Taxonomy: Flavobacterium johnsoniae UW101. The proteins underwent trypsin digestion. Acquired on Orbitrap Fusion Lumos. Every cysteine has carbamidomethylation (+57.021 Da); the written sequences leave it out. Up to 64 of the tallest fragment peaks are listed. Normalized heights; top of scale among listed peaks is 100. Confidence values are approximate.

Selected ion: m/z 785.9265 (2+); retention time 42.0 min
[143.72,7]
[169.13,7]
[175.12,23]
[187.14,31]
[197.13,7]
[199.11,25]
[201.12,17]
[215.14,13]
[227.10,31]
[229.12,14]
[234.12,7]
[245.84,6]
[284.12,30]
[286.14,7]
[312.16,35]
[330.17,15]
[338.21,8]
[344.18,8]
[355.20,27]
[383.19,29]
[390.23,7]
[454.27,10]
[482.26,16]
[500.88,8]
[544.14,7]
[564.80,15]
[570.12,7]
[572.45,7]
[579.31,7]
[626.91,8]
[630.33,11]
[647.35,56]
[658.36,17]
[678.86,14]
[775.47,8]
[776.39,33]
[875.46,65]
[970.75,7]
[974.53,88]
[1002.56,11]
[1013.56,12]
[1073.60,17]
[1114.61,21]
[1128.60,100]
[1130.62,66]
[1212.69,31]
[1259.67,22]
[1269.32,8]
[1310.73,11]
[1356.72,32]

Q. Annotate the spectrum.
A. 974.53 is y8, 1130.62 is y10, 875.46 is y7, 647.35 is y5, 776.39 is y6, 1356.72 is y12, 227.10 is PE internal, 187.14 is a2, 284.12 is PEG internal, 383.19 is PEGV internal, 199.11 is PE-28 internal, 175.12 is y1, 1259.67 is y11, 1073.60 is y9, 201.12 is VE-28 internal, 482.26 is PEGVV internal, 678.86 is y12^2+, 229.12 is VE internal, 215.14 is b2, 286.14 is EGV internal, 197.13 is b2-18, 579.31 is b6-18

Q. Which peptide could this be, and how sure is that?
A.
1. TLPEGVVVEPFLDR (prob. 99%)
Further peaks fit a co-eluting peptide: NFPVTELIPVASER/2 at m/z 786.43, with 658.36 is y6, 1013.56 is y9, 1114.61 is y10, 1310.73 is y12